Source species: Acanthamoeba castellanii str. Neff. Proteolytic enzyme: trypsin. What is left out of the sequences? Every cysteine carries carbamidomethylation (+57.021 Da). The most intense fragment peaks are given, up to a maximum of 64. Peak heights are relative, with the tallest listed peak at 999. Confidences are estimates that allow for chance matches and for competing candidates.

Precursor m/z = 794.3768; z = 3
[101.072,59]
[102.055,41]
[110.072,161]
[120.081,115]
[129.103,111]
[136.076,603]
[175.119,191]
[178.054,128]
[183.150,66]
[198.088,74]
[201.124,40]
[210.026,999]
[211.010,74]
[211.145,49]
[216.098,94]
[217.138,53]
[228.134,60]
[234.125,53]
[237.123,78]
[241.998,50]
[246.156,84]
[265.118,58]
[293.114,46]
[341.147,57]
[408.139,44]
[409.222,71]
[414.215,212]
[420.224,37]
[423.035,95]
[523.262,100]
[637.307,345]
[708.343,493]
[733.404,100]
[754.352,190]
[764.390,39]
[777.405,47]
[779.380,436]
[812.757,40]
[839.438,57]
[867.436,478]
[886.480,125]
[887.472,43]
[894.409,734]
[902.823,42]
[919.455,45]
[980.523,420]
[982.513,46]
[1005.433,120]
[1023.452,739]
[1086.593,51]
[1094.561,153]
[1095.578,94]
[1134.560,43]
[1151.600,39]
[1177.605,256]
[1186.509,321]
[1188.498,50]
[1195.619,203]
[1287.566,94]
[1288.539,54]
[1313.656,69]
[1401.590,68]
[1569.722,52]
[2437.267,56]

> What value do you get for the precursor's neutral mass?
Neutral mass: 2380.109 Da; formula: (m/z − 1.00728) × 3.

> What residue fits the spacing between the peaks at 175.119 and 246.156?
It works out to 71.037, which fits alanine (A) (residue mass 71.037).

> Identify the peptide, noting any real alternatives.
{"LYHPDQLLNTYEDAANNYAR": 0.99}

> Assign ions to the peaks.
175.119 y1; 246.156 y2; 409.222 y3; 523.262 y4; 637.307 y5; 708.343 y6; 779.380 y7; 894.409 y8; 1023.452 y9; 1186.509 y10; 1287.566 y11; 414.215 b3; 754.352 b6; 867.436 b7; 980.523 b8; 1094.561 b9; 1195.619 b10; 1005.433 y9-H2O; 1177.605 b10-H2O; 839.438 a7; 198.088 NT-H2O internal; 216.098 NT internal; 228.134 LN internal; 237.123 TY-CO internal; 265.118 TY internal; 293.114 YE internal; 341.147 PDQ internal; 408.139 YED internal; 101.072 immonium Q; 102.055 immonium E; 110.072 immonium H; 136.076 immonium Y

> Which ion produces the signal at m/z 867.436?
m/z 867.436 is b7: the first 7 residues (LYHPDQL), charge 1+.

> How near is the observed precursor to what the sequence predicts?
Error in ppm: +0.1 (calculated m/z 794.3767).

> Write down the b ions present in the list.
b3, b6, b7, b8, b9 and b10.